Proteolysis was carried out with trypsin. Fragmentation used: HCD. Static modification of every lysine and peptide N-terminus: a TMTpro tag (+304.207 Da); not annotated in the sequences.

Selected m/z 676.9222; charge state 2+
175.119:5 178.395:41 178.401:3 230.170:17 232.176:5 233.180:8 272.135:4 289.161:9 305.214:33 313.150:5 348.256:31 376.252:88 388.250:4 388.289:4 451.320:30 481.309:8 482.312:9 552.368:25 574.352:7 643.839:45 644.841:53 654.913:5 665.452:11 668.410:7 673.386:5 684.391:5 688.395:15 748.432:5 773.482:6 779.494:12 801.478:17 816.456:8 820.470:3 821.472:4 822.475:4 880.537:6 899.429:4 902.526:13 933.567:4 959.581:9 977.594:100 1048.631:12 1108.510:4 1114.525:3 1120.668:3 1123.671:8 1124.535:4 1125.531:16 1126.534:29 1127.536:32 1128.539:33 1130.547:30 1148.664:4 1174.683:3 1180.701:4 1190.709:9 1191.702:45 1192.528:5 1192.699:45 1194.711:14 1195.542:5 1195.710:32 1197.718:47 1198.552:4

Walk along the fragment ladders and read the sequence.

The uncharged mass of the precursor at m/z 676.9222 (2+) is 1351.830 Da.

Here is the y series, read from the C-terminus and starting from water plus a proton (19.018):
y1 451.320: +432.302 = K(+304.21)
y2 552.368: +101.048 = T
y3 665.452: +113.084 = L/I
y4 779.494: +114.042 = N
y5 880.537: +101.043 = T
y6 977.594: +97.057 = P
Difference between MH+ and the last y ion: 375.24 = A with the terminal +304.21

b-ion series, N-terminus onward, starting at 1.007 (a proton):
b1 376.252: +375.245 = A with the terminal +304.21
b3 574.352: +198.100 = a gap that may be P + T (this step gives no order)
b4 688.395: +114.043 = N
b5 801.478: +113.083 = L/I
b6 902.526: +101.048 = T
MH+ less water exceeds the last b ion by 432.30, corresponding to K(+304.21)

The peptide assignment is APTNLTK, for which the calculated mass is 1351.832 Da. Caveat: nothing in these steps tells L from I.

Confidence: 99%
Peak annotations:
  305.214 whole tag
  313.150 internal PTN
  348.256 a1
  376.252 b1
  451.320 y1
  552.368 y2
  574.352 b3
  665.452 y3
  668.410 precursor-NH3++
  688.395 b4
  773.482 a5
  779.494 y4
  801.478 b5
  880.537 y5
  902.526 b6
  959.581 y6-H2O
  977.594 y6